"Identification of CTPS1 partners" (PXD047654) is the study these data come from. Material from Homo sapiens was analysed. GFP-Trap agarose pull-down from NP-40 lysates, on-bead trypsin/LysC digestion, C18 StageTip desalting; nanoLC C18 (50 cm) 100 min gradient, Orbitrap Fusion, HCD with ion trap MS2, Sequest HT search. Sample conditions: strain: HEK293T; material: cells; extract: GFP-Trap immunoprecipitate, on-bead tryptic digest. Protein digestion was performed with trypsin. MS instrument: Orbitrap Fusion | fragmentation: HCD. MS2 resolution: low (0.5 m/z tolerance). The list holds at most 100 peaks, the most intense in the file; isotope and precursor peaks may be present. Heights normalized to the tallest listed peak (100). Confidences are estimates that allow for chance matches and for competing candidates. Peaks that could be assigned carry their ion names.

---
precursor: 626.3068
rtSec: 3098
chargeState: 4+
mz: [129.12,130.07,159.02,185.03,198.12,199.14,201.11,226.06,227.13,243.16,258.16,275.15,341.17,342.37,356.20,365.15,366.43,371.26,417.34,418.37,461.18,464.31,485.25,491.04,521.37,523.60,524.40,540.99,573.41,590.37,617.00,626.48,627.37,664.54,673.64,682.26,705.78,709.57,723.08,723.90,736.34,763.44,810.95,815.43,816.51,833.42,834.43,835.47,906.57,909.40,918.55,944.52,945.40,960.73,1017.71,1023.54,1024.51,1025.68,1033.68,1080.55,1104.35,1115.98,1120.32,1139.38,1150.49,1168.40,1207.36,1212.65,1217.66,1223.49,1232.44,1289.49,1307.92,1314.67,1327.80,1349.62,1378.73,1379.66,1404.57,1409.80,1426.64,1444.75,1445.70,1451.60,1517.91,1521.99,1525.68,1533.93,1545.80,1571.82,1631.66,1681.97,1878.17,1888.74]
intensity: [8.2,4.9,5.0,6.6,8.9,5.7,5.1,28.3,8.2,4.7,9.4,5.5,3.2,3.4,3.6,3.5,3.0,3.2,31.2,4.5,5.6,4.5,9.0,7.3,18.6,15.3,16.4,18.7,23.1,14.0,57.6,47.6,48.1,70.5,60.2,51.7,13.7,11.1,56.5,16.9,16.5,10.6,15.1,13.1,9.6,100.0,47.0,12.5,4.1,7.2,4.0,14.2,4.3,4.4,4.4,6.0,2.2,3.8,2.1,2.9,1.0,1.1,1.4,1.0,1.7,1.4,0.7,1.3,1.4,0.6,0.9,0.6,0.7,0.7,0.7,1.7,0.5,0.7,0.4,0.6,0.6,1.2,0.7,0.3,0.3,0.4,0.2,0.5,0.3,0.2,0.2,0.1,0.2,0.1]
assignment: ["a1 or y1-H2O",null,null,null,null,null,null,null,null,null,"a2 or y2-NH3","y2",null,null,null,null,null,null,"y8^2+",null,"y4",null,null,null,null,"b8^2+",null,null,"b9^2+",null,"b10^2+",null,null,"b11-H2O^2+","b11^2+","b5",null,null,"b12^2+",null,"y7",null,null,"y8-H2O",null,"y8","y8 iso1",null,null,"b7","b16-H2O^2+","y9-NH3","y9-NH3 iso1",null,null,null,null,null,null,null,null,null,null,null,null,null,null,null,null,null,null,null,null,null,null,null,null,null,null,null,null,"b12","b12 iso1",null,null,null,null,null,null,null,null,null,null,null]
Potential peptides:
  RENFC(diox)NIHVSLVPQPSSTGEQK, 0.80
  other, 0.20
Neutral mass: 2501.198 Da